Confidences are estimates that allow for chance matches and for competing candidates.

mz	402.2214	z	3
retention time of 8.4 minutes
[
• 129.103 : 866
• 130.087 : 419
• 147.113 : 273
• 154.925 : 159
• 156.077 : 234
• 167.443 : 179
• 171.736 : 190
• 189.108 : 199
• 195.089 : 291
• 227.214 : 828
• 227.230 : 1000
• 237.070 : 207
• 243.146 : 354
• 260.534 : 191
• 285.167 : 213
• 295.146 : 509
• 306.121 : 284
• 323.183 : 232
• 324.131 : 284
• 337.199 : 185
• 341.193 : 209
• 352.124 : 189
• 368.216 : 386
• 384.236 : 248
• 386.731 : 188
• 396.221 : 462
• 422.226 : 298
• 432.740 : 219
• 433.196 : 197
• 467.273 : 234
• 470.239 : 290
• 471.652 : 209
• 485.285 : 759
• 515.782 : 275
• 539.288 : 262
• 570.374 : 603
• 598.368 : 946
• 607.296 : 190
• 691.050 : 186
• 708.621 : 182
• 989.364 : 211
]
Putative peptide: RQVTLHEGHK
How sure: 90%
Protein match: Cadherin-1 (cdh1, Q90Z37); Residues: 88-97; Species: Danio rerio; Order taken from the database: R1-Q2, G8-H9
Interpreted peaks:
[
• 129.103 : 866 y1-H2O
• 130.087 : 419 y1-NH3
• 147.113 : 273 y1
• 154.925 : 159 unknown
• 156.077 : 234 unknown
• 167.443 : 179 unknown
• 171.736 : 190 unknown
• 189.108 : 199 unknown
• 195.089 : 291 internal GH
• 227.214 : 828 unknown
• 227.230 : 1000 unknown
• 237.070 : 207 unknown
• 243.146 : 354 b4++
• 260.534 : 191 unknown
• 285.167 : 213 b2
• 295.146 : 509 y5-H2O++
• 306.121 : 284 internal HEG-H2O
• 323.183 : 232 y3-H2O
• 324.131 : 284 internal HEG
• 337.199 : 185 unknown
• 341.193 : 209 y3
• 352.124 : 189 unknown
• 368.216 : 386 b6++
• 384.236 : 248 b3
• 386.731 : 188 unknown
• 396.221 : 462 precursor-H2O+++
• 422.226 : 298 unknown
• 432.740 : 219 b7++
• 433.196 : 197 unknown
• 467.273 : 234 b4-H2O
• 470.239 : 290 y4
• 471.652 : 209 unknown
• 485.285 : 759 b4
• 515.782 : 275 y9-H2O++
• 539.288 : 262 unknown
• 570.374 : 603 a5
• 598.368 : 946 b5
• 607.296 : 190 y5
• 691.050 : 186 unknown
• 708.621 : 182 unknown
• 989.364 : 211 unknown
]

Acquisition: The analysed material came from Danio rerio. The digesting enzyme was trypsin. Fragmentation was done with HCD.